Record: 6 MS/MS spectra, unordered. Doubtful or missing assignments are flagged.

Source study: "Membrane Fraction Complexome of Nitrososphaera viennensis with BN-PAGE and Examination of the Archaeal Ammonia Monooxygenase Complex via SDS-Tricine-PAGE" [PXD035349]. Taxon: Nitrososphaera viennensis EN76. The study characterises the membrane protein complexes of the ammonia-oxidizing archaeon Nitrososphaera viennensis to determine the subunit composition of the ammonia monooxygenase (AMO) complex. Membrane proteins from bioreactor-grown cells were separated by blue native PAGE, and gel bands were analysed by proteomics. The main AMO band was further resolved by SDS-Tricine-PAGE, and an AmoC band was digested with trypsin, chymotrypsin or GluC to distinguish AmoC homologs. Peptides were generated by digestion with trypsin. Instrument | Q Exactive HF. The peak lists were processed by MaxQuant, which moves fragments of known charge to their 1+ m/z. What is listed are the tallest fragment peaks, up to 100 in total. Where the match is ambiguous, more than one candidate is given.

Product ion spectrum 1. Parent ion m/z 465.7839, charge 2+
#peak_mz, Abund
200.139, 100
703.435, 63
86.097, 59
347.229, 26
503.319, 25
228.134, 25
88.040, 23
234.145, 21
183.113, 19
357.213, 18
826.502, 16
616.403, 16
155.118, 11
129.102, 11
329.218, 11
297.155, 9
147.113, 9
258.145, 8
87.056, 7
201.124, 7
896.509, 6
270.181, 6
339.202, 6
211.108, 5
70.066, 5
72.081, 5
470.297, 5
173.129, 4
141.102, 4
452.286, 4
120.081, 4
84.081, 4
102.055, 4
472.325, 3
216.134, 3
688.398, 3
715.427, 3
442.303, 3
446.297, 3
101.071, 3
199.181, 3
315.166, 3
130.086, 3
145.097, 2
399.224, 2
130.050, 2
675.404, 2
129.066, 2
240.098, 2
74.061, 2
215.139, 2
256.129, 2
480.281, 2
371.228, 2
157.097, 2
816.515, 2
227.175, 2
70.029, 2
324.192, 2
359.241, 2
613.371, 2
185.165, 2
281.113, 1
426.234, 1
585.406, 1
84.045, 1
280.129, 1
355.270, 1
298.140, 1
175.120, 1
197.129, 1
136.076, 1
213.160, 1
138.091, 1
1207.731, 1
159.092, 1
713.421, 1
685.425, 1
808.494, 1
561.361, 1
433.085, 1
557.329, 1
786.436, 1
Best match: NLSIGVISK - 99%
Formula: C41H75N11O13; Monoisotopic mass: 929.5546 Da; Precursor neutral mass: 929.553 Da
Peak labels:
  72.081 immonium V
  84.081 immonium K-17
  86.097 immonium L/I
  87.056 a1
  129.102 y1-18
  130.086 y1-17
  147.113 y1
  157.097 int. GV
  173.129 int. LS-28
  183.113 int. LS-18
  185.165 int. VI-28
  200.139 a2
  201.124 int. LS
  211.108 b2-17
  213.160 int. VI
  215.139 y4-17(2+)
  216.134 y2-18
  228.134 b2
  234.145 y2
  258.145 int. SIG
  270.181 int. IGV
  297.155 b3-18
  298.140 b3-17
  315.166 b3
  329.218 y3-18
  347.229 y3
  357.213 int. SIGV
  371.228 int. LSIG
  446.297 y4
  503.319 y5
  616.403 y6
  685.425 y7-18
  703.435 y7
  816.515 y8

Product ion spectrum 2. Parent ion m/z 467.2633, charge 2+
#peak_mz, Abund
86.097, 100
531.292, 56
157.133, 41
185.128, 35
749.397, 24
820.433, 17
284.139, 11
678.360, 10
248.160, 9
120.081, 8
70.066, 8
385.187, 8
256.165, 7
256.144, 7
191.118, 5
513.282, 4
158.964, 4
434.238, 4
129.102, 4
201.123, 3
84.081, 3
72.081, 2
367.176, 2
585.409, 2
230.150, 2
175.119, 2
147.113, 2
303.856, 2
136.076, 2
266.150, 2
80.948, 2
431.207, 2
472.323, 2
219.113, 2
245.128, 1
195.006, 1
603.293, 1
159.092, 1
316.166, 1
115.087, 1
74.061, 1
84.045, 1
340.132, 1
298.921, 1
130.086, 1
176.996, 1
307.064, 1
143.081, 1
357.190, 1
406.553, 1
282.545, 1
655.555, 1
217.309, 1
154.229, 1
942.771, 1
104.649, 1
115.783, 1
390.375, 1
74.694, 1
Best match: LAAFPWTK - 99%
Formula: C47H68N10O10; Monoisotopic mass: 932.5120 Da; Precursor neutral mass: 932.512 Da
Peak labels:
  70.066 immonium P
  74.061 immonium T
  84.081 immonium K-17
  86.097 immonium L/I
  115.087 int. AA-28
  120.081 immonium F
  129.102 y1-18
  130.086 y1-17
  143.081 int. AA
  147.113 y1
  157.133 a2
  159.092 immonium W
  185.128 b2
  191.118 int. AF-28
  219.113 int. AF
  230.150 y2-18
  245.128 int. FP
  248.160 y2
  256.144 int. PW-28
  256.165 b3
  266.150 y4(2+)
  284.139 int. PW
  316.166 int. AFP
  367.176 int. PWT-18
  385.187 int. PWT
  431.207 int. FPW
  434.238 y3
  513.282 y4-18
  531.292 y4
  678.360 y5
  749.397 y6
  820.433 y7

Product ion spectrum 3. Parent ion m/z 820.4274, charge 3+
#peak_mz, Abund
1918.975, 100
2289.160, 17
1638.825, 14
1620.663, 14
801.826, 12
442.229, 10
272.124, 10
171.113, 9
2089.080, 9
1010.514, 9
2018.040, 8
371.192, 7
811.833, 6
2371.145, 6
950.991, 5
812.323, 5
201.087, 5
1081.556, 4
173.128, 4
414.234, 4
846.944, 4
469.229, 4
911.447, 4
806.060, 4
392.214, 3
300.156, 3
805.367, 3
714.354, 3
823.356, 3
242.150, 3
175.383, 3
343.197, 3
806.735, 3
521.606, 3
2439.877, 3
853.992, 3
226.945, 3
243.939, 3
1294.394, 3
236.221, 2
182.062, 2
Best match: AVAEAVPELEPLREYLASEGTSK - 90%
Formula: C108H175N27O38; Monoisotopic mass: 2458.2591 Da; Precursor neutral mass: 2458.260 Da
Peak labels:
  171.113 b2
  201.087 int. AE
  242.150 b3
  272.124 int. AEA
  300.156 int. VAE
  343.197 a4
  371.192 b4
  392.214 y4
  414.234 a5
  442.229 b5
  469.229 int. PELE
  846.944 y15(2+)
  950.991 y17-18(2+)
  1918.975 y17
  2018.040 y18
  2089.080 y19
  2289.160 y21

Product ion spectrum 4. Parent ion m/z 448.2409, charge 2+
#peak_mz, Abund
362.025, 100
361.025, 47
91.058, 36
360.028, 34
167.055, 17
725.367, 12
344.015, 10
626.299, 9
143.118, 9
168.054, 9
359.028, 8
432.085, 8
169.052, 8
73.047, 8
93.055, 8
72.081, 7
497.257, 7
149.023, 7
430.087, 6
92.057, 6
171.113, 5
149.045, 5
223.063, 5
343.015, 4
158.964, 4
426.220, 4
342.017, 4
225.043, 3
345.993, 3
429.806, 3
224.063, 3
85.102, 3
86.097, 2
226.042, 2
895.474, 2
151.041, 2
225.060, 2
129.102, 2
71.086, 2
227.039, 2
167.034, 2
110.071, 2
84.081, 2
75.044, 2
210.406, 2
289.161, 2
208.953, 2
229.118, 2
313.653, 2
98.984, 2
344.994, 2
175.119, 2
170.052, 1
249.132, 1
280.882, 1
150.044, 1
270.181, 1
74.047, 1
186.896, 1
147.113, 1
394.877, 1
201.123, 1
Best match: GIVEAHGGR - 90%
Formula: C37H62N14O12; Monoisotopic mass: 894.4672 Da; Precursor neutral mass: 894.467 Da
Peak labels:
  72.081 immonium V
  86.097 immonium L/I
  110.071 immonium H
  143.118 a2
  171.113 b2
  175.119 y1
  249.132 y5(2+)
  270.181 b3
  289.161 y3
  313.653 y6(2+)
  426.220 y4
  497.257 y5
  626.299 y6
  725.367 y7
  895.474 precursor

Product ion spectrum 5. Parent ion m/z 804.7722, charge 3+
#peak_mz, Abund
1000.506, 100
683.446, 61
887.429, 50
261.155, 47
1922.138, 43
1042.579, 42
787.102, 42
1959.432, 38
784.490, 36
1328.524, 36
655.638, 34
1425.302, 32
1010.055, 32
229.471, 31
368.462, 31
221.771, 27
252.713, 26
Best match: KGDEVGPGFILGTVEETPLLVNK - 90%
Formula: C109H178N26O35; Monoisotopic mass: 2411.2948 Da; Precursor neutral mass: 2411.295 Da
Peak labels:
  261.155 y2
  683.446 y6
  784.490 y7
  887.429 b9
  1000.506 b10
  1042.579 y9

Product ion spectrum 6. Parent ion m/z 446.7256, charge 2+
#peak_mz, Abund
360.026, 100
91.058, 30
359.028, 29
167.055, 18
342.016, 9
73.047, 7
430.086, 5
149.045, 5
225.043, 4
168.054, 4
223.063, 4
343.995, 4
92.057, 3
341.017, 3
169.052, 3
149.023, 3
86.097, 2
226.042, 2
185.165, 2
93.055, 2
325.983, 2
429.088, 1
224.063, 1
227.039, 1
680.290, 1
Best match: LVEEAM(+15.99)GK - 60%
Precursor neutral mass: 891.437 Da
Peak labels:
  86.097 immonium L/I
  185.165 a2
  680.290 y6